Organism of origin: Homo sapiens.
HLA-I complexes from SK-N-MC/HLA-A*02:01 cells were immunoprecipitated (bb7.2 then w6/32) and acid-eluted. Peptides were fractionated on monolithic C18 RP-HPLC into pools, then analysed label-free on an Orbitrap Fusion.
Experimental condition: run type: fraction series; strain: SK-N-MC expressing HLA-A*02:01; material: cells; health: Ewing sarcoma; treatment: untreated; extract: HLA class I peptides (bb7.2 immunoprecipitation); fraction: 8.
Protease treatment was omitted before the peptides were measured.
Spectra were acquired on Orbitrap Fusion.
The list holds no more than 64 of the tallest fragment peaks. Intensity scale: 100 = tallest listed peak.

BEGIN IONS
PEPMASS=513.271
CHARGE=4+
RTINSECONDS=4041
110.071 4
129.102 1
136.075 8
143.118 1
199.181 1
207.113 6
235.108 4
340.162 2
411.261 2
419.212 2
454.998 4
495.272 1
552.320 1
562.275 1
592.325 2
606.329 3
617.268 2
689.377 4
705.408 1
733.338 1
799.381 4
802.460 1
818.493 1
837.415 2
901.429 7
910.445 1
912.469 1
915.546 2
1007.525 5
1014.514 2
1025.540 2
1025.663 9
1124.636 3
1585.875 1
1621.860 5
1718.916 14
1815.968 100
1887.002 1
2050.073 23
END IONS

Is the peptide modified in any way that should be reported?
No modifications to list.

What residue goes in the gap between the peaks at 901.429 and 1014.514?
The difference is 113.085, which corresponds to leucine or isoleucine (L/I), residue mass 113.084.

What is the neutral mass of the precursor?
2049.055 Da; that is (m/z − 1.00728) times 4.

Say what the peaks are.
1815.968: y16
2050.073: p
1718.916: y15
136.075: imm Y
901.429: y8
207.113: a2
1621.860: y14
110.071: imm H
689.377: y12 2+
235.108: b2
592.325: internal PPFLH
1025.540: p 2+
1014.514: y9
340.162: y3
552.320: internal PPPFL
1887.002: y17
562.275: internal PAHQQ
733.338: y6
705.408: internal PPFLHI
495.272: internal PFLH

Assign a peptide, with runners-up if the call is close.
YAPPPFLHILPAHQQPHS
Conf.: confident, 99%
Could also be: none found

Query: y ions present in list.
y3, y6, y8, y9, y12, y14, y15, y16 and y17.

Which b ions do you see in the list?
b2.

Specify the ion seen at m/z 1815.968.
m/z: 1815.968 | Ion: y16 | Description: the last 16 residues (PPPFLHILPAHQQPHS), charge 1+

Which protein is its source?
Ubiquitin-associated protein 2 (UBAP2, Q5T6F2), residues 1059 to 1076.